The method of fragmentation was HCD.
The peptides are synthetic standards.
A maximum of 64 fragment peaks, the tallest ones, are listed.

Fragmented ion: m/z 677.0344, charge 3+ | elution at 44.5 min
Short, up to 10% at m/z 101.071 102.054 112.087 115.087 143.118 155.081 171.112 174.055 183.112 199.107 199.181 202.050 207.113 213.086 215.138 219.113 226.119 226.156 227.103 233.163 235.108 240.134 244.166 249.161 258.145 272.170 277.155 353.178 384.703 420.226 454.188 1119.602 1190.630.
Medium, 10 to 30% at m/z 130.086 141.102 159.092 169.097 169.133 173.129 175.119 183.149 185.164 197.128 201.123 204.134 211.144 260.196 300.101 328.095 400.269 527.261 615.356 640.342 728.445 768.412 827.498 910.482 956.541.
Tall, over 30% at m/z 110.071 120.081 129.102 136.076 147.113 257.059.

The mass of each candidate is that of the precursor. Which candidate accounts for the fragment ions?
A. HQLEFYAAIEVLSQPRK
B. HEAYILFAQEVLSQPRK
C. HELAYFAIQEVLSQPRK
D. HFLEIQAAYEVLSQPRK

D, that is, HFLEIQAAYEVLSQPRK.

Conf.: 98%
Ion assignments:
- 101.07: Imm-Q
- 102.05: Imm-E
- 110.07: Imm-H
- 112.09: Imm-R-NH3
- 120.08: Imm-F
- 129.10: y1-H2O+
- 130.09: y1-NH3+
- 136.08: Imm-Y
- 147.11: y1+
- 384.70: b6++
- 400.27: y3+
- 420.23: b7++
- 527.26: b4+
- 615.36: y5+
- 640.34: b5+
- 728.45: y6+
- 768.41: b6+
- 827.50: y7+
- 910.48: b8+
- 956.54: y8+
- 1119.60: y9+
- 1190.63: y10+